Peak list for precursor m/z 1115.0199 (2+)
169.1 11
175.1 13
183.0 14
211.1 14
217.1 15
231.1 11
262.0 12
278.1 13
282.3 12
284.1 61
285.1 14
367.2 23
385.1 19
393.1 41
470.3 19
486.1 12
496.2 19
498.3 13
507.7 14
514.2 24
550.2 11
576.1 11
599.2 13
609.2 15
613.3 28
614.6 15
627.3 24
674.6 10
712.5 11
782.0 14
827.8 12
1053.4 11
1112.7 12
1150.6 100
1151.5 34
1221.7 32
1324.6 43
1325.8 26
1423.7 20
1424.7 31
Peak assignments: 175.1 [y1] | 393.1 [y3] | 1053.4 [y9] | 1150.6 [y10] | 576.1 [y10^2+] | 1221.7 [y11] | 1324.6 [y12] | 1423.7 [y13] | 712.5 [y13^2+] | 211.1 [b2] | 282.3 [b3] | 609.2 [b6-H3PO4] | 183.0 [a2] | 550.2 [a5] | 1151.5 [y10 isotope]
Candidate: LPADT(ph)EVVCAPPTAYIDFAR
ID confidence: 99%
Modified residues: phosphorylation on T5
Molecular formula: C97H150N23O33PS
Explained intensity: 45%
Bond coverage: 9 of 19
From protein: Triosephosphate isomerase (Tpi1, P48500)
Species: Rattus norvegicus
Stretches of unproven order: L1-P2, D4-V7, P12-D17, F18-A19

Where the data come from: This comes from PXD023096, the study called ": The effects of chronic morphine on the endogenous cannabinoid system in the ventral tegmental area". Taxonomy: Rattus norvegicus. The sample: strain: Sprague Dawley; material: ventral tegmental area tissue; extract: RIPA lysate, SDS-PAGE in-gel trypsin digest. The experiment used Orbitrap Fusion Lumos as its mass spectrometer. Fragments were measured at unit resolution, so match them within 0.5 m/z.